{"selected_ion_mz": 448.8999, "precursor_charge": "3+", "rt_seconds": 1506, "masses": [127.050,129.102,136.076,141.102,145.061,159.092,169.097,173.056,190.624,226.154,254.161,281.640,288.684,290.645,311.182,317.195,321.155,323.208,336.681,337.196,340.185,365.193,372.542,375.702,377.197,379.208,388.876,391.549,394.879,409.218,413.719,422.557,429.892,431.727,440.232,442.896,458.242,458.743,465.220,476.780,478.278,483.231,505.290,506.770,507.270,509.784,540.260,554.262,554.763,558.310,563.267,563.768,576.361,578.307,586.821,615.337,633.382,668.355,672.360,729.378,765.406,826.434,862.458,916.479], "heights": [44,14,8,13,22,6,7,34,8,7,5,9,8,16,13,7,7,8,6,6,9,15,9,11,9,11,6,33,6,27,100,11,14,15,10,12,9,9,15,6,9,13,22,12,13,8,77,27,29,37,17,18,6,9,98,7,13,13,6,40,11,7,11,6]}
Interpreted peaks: 409.22 is y3, 540.26 is y4, 668.36 is y5, 765.41 is y6, 862.46 is y7, 509.78 is y8(2+), 558.31 is y9(2+), 372.54 is y9(3+), 586.82 is y10(2+), 391.55 is y10(3+), 429.89 is y11(3+), 173.06 is b2, 483.23 is b5, 290.65 is b6(2+), 321.16 is y2-NH3, 578.31 is y10-NH3(2+), 465.22 is b5-H2O, 281.64 is b6-H2O(2+), 145.06 is a2, 442.90 is precursor-H2O(3+), 226.15 is internal PK, 254.16 is internal PR, 311.18 is internal GPR, 323.21 is internal PPK, 576.36 is internal PRPPK, 136.08 is Y immonium
Best candidate: GDGPRPPKMARY
Conf.: almost certain
Formula: C58H93N19O16S
Theoretical neutral mass: 1343.6768 Da
Mass error: +0.8 ppm
Matched intensity: 48%
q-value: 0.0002
Measured neutral mass: 1343.678 Da

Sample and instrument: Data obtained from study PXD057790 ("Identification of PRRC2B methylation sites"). Organism of origin: Homo sapiens. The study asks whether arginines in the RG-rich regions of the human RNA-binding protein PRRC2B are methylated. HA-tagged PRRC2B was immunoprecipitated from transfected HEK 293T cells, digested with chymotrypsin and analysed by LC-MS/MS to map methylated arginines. Sample details: strain: HEK 293T; extract: chymotrypsin digest. Digestion protease: chymotrypsin. Fragmentation was carried out by HCD, with Q Exactive as the instrument.